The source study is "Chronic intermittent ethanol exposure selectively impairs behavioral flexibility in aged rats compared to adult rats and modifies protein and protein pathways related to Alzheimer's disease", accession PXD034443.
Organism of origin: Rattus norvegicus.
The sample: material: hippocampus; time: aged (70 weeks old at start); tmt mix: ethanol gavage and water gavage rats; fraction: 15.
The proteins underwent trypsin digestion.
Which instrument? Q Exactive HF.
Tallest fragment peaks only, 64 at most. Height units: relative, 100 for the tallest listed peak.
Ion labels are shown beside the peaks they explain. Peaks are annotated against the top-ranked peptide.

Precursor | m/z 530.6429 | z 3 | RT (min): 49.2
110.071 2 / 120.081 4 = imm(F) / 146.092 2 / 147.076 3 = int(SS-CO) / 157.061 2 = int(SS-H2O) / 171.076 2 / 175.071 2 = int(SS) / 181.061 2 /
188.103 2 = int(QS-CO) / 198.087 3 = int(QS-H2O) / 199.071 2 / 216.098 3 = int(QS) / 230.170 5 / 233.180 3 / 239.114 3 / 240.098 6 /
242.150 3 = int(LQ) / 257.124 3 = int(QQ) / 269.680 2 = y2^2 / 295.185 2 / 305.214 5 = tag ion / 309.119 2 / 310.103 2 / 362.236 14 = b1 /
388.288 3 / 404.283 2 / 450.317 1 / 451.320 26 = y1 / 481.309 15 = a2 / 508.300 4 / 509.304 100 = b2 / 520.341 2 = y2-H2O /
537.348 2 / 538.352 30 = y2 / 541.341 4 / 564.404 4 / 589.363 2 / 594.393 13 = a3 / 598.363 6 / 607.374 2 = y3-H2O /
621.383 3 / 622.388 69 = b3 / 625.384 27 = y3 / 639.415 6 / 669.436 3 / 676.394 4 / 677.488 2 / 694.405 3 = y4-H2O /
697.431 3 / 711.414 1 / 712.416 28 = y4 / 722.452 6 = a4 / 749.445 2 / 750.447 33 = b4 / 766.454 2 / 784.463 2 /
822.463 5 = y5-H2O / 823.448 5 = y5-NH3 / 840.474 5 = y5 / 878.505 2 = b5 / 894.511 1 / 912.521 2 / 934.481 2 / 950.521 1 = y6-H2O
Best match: (tmtpro)-GFLQQSSSK(tmtpro) (0.99)
Modifications: a TMTpro tag on the N-terminus and a TMTpro tag on K9
Theoretical neutral mass: 1588.9070 Da
Bond coverage: 8 of 8
Protein match: Sodium-coupled neutral amino acid transporter 3 (Slc38a3, Q9JHZ9)
Residues: 46-54
Organism: Rattus norvegicus
Neutral mass: 1588.907 Da
Stretches of unproven order: none